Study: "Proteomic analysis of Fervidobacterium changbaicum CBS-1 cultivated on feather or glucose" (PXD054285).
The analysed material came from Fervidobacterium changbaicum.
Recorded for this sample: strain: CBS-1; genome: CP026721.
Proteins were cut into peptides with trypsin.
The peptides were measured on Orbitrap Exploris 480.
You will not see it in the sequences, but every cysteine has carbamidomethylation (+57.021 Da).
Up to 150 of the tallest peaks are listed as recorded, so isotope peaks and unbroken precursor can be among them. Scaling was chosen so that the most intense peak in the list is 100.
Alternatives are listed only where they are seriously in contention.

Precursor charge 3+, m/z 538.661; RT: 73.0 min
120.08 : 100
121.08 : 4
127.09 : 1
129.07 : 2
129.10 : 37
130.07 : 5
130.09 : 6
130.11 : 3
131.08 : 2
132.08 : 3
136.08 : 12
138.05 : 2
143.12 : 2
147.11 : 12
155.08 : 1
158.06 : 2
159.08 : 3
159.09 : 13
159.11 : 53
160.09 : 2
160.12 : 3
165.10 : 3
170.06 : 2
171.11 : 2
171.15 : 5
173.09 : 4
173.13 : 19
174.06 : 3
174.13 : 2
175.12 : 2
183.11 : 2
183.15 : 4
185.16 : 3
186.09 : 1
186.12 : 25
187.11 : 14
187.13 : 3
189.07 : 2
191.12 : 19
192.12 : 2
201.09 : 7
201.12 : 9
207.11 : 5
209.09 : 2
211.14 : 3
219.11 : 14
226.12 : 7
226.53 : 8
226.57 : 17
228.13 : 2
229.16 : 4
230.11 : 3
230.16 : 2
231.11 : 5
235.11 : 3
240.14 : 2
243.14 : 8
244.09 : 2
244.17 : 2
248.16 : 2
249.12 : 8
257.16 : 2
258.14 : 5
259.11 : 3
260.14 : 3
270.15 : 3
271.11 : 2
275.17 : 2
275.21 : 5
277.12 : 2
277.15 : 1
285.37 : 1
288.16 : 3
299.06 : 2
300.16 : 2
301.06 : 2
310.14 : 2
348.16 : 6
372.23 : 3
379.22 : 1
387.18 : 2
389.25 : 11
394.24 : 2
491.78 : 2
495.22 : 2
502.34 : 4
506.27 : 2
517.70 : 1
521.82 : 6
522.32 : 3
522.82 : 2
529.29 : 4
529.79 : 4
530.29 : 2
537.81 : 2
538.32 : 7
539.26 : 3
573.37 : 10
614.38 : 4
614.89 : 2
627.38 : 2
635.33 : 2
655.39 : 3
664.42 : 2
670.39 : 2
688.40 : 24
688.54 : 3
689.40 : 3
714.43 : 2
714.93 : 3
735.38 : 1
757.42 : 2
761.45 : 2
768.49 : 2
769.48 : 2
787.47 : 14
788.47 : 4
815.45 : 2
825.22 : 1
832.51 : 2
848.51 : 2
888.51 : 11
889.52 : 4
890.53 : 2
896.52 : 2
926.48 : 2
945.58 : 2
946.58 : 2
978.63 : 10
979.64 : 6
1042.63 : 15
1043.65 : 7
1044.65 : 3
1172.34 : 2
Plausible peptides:
- SVTVGKPLAM(+15.99)LLLQK [99%]
PTMs: oxidation on M10; Chemical formula: C73H132N18O20S; Theoretical neutral mass: 1612.9586 Da; Share of listed intensity explained: 28%; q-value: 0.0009; Protein match: Bifunctional protein FolD (folD, A0ABX5QSU6); Taxon: Fervidobacterium changbaicum; Observed mass: 1612.961 Da; Residues the ladder does not order: S1-V2, G5-K6, M10-L13
Assigned peaks: y1 147.11; y2 275.17; y6 761.45; y7 832.51; y8 945.58; y9 1042.63; y9++ 521.82; y11++ 614.38; y13++ 714.43; b2 187.11; b3 288.16; b13++ 670.39; y1-H2O 129.10; y1-NH3 130.09; y2-H2O 257.16; y2-NH3 258.14; y7-CH4SO 768.49; y7-NH3 815.45; y9-CH4SO 978.63; y12-NH3++ 655.39; b3-H2O 270.15; b10-H2O++ 491.78; a2 159.11; y1-H2O isotope 130.11; a2 isotope 160.12; y9++ isotope 522.32; y9++ 2nd isotope 522.82; y11++ isotope 614.89; y13++ isotope 714.93; y8 isotope 946.58; y9-CH4SO isotope 979.64